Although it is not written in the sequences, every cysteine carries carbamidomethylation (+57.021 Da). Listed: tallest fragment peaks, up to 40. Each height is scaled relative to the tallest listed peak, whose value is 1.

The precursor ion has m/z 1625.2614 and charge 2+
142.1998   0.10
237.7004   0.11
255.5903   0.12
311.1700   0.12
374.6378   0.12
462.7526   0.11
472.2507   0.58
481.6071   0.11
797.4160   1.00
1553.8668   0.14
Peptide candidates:
1. EGGAVPAAAALGAEADDDSADGLWELPVEPAER | 0.60
Precursor neutral mass: 3248.508 Da
Peak identities:
472.2507,y(4)
797.4160,y(7)
311.1700,int. PAAA

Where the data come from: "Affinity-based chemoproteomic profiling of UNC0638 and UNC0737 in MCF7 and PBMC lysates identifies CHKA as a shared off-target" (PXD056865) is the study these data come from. Derived from Homo sapiens. Recorded for this sample: strain: MCF7; material: whole cell lysate; extract: affinity pull-down on immobilised UNC0965 (biotinylated UNC0638). Proteolytic enzyme: trypsin. The spectra were recorded on Q Exactive. Fragments with a clear isotope pattern were recalculated as singly charged ions.